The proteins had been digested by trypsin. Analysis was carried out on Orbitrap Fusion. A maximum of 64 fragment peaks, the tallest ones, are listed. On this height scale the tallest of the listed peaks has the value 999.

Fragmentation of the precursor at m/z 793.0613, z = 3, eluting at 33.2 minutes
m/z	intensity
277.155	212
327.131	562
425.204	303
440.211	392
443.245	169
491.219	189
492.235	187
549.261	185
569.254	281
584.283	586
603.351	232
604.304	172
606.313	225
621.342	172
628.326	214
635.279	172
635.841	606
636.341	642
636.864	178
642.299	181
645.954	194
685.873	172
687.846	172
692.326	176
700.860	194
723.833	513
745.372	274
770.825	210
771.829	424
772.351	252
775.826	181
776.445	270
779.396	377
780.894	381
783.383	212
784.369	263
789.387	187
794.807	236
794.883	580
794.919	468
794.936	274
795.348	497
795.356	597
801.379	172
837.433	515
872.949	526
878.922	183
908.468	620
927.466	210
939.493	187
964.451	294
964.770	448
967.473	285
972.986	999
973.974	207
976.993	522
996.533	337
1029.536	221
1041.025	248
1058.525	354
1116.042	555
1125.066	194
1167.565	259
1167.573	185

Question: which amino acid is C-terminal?
K = lysine.

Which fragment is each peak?
mz,ion
277.155,b2
425.204,y3
584.283,y10++
776.445,b6
801.379,y14++
939.493,b7
964.451,y17-NH3++
967.473,y8
972.986,y17++
976.993,b17++
996.533,b8
1058.525,b18++
1116.042,b19++
1167.565,y10

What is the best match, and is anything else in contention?
LYRPVFYGVDAETGRLDYDK
Assignment confidence: 0.99

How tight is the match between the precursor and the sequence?
m/z (calc) = 793.0656; error = -5.4 ppm.

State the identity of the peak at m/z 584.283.
m/z 584.283 corresponds to y10++, i.e. the last 10 residues (AETGRLDYDK), charge 2+.

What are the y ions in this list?
y3, y8, y10, y14 and y17.

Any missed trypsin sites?
The missed-cleavage count is 1, with no cut after R15.